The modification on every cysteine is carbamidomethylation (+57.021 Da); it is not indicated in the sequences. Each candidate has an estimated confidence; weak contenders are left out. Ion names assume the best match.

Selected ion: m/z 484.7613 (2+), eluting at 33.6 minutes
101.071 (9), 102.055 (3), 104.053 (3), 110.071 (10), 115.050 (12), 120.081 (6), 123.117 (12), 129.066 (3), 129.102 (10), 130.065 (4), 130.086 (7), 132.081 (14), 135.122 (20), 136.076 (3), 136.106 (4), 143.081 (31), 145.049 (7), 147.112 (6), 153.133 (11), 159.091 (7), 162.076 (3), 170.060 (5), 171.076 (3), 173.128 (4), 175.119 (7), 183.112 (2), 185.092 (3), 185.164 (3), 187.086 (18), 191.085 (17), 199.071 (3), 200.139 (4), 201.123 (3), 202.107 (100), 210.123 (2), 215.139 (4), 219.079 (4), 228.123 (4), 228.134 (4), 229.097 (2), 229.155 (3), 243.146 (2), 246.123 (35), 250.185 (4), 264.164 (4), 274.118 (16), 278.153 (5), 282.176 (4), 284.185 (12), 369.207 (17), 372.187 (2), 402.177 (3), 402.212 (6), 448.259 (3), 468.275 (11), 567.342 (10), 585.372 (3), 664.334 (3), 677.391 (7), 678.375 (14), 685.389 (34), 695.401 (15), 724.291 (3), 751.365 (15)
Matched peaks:
m/z 153.133: y1
m/z 282.176: y2
m/z 369.207: y3
m/z 468.275: y4
m/z 567.342: y5
m/z 695.401: y6
m/z 274.118: b2
m/z 402.177: b3
m/z 135.122: y1-H2O
m/z 136.106: y1-NH3
m/z 264.164: y2-H2O
m/z 677.391: y6-H2O
m/z 678.375: y6-NH3
m/z 246.123: a2
m/z 101.071: immonium Q
m/z 102.055: immonium E
m/z 159.091: immonium W
Rank 1: SWQVVSEK[+6.0201], secure
Modifications: a heavy SILAC label on K8; Chemical formula: C37[13C]6H67N11O14; Precursor mass error: +1.1 ppm; Intensity explained: 31%; Bonds covered: 6 of 7; Protein match: Titin (Ttn, A2ASS6); Protein positions: 30283-30290; Observed mass: 967.508 Da; Order not fixed by the main ion series: S1-W2

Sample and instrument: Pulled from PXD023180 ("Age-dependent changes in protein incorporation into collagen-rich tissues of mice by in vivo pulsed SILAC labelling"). This one is from Mus musculus. Recorded for this sample: treatment: pulsed SILAC heavy lysine diet. The protein sample was treated with trypsin for digestion. Peptide fragmentation: HCD.